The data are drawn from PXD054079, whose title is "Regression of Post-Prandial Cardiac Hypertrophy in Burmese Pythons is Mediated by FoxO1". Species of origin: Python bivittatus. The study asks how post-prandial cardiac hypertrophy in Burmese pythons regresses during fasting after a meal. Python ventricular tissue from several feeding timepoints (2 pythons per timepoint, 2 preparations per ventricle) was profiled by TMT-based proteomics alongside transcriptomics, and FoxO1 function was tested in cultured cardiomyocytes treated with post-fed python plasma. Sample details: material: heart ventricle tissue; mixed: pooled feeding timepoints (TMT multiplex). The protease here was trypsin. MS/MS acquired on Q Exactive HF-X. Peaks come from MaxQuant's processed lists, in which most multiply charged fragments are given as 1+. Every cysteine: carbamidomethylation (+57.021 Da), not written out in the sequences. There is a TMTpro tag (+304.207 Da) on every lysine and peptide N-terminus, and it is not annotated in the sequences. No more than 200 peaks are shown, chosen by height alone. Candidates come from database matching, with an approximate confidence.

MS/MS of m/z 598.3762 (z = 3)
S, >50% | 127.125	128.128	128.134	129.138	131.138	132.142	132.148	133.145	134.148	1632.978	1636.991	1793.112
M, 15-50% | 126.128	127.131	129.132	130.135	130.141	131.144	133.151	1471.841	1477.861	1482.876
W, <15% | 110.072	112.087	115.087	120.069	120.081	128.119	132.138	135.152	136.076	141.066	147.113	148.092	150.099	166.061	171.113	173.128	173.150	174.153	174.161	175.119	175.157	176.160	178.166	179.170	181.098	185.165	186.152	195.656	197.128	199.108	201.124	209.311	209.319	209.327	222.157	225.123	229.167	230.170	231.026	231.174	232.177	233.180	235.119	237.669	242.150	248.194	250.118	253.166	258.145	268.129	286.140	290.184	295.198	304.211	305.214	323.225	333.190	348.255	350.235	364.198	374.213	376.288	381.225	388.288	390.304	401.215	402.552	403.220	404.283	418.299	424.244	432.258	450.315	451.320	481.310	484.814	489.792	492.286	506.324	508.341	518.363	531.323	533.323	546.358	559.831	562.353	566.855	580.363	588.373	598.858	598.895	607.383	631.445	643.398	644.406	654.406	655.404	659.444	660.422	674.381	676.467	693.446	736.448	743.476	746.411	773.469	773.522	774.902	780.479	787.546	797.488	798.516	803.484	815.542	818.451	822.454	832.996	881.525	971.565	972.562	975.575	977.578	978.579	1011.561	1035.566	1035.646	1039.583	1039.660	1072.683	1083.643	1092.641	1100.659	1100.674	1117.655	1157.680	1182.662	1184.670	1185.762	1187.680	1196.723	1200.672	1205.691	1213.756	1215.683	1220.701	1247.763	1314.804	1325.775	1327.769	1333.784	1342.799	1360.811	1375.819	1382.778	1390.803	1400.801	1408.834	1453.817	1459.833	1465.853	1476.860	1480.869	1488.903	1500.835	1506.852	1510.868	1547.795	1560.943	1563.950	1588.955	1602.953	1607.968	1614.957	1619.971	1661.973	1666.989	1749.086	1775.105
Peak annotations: 112.087 = immonium R-NH3, 126.128 = reporter ion, 127.125 = reporter ion, 127.131 = reporter ion, 128.128 = reporter ion, 128.134 = reporter ion, 129.132 = reporter ion, 129.138 = reporter ion, 130.135 = reporter ion, 130.141 = reporter ion, 131.138 = reporter ion, 131.144 = reporter ion, 132.138 = reporter ion, 132.142 = reporter ion, 132.148 = reporter ion, 133.145 = reporter ion, 133.151 = reporter ion, 134.148 = reporter ion, 135.152 = reporter ion, 305.214 = tag ion, 390.304 = a1, 418.299 = b1, 432.258 = y5-H2O++, 451.320 = y1, 489.792 = y6++, 518.363 = a2, 546.358 = b2, 562.353 = y2-H2O, 580.363 = y2, 607.383 = b8++, 631.445 = a3, 659.444 = b3, 693.446 = y3, 780.479 = y4, 787.546 = a4, 798.516 = b4-NH3, 815.542 = b4, 881.525 = y5, 978.579 = y6, 1072.683 = a7, 1083.643 = b7-NH3, 1100.674 = b7, 1117.655 = y7-NH3, 1185.762 = a8, 1196.723 = b8-NH3, 1213.756 = b8, 1247.763 = y8, 1314.804 = a9, 1325.775 = b9-NH3, 1342.799 = b9, 1375.819 = y9, 1793.112 = p
Best hit: IQLRPTSIEK (confidence 90%)
Molecular formula: C68[13C]14H143N17[15N]4O22 | Error: +0.0 ppm | Matched intensity: 64% | Backbone bonds with an ion: 9 of 9 | Taxon: Python bivittatus | Observed mass: 1792.107 Da